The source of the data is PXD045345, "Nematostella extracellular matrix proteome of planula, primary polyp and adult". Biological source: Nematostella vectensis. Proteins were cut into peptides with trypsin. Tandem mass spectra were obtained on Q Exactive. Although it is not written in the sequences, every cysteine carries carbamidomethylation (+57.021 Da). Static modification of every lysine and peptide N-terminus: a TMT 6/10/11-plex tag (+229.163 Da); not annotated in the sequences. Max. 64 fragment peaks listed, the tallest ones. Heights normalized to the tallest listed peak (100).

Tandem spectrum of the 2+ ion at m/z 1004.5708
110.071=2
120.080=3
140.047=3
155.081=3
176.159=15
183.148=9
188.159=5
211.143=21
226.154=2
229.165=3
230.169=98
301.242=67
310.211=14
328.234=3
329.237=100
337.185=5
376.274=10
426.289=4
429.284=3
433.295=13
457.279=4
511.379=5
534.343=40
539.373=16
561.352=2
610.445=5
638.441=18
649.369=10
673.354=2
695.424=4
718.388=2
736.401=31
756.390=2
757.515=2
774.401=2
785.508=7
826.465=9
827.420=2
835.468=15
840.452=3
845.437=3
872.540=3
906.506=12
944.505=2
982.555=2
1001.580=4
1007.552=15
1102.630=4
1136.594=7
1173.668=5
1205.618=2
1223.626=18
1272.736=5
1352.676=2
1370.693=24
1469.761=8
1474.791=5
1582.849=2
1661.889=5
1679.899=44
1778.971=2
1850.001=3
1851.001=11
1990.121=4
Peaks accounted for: 120.080 imm(F), 183.148 internal-PL-CO, 211.143 internal-PL, 230.169 tag ion, 301.242 a1+, 310.211 internal-PLV, 329.237 b1+, 376.274 y1+, 426.289 b2+, 433.295 y2+, 457.279 internal-PLVF, 511.379 a3+, 534.343 y3+, 539.373 b3+, 610.445 a4+, 638.441 b4+, 649.369 y4+, 673.354 internal-PLVFSE, 718.388 y5-H2O+, 736.401 y5+, 757.515 a5+, 785.508 b5+, 835.468 y6+, 840.452 y14++, 872.540 b6+, 906.506 y7+, 1001.580 b7+, 1007.552 y8+, 1102.630 b8+, 1136.594 y9+, 1173.668 b9+, 1205.618 y10-H2O+, 1223.626 y10+, 1272.736 b10+, 1352.676 y11-H2O+, 1370.693 y11+, 1469.761 y12+, 1474.791 b12+, 1582.849 y13+, 1661.889 y14-H2O+, 1679.899 y14+
Match: VPLVFSETAVSDTGK
Probability correct: 0.99
PTMs: only the fixed ones
Calculated mass: 2007.1294 Da
Mass error: -1.2 ppm
Matched intensity: 87%
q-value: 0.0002
Measured neutral mass: 2007.127 Da
Stretches of unproven order: none